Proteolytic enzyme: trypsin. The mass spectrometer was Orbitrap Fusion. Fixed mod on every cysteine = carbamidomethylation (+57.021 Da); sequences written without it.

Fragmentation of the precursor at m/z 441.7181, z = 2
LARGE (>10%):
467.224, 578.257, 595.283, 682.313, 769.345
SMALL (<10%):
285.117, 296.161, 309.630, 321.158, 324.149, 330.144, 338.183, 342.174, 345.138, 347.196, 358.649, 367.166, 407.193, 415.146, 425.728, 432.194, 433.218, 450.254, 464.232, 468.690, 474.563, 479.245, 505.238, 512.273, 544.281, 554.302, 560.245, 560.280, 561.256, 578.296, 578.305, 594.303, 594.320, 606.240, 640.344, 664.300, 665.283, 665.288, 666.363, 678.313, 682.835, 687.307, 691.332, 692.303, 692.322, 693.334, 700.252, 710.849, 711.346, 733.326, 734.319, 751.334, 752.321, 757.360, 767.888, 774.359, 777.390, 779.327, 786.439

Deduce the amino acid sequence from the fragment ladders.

The neutral mass of the precursor (m/z 441.7181, 2+) is 881.422 Da.

y ladder, starting at 19.018 for water plus a proton, read from the C-terminus:
y2 338.183: +319.165 = a gap, perhaps R + Y
y3 467.224: +129.041 = E
y4 595.283: +128.059 = Q
y5 682.313: +87.030 = S
y6 769.345: +87.032 = S
Step from the last y ion to MH+: 113.08 = L/I

From these steps alone: LSSQE[319.165]. Any L could be I.

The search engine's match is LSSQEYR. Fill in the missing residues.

The gap of 319.165 is YR, calculated 319.164.
Calculated mass 881.424 Da; observed 881.422 Da.

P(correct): 0.99
Fragment annotation: 321.158 [y2-17], 338.183 [y2], 345.138 [int(SQE)], 467.224 [y3], 578.257 [y4-17], 595.283 [y4], 664.300 [y5-18], 665.288 [y5-17], 682.313 [y5], 751.334 [y6-18], 752.321 [y6-17], 769.345 [y6]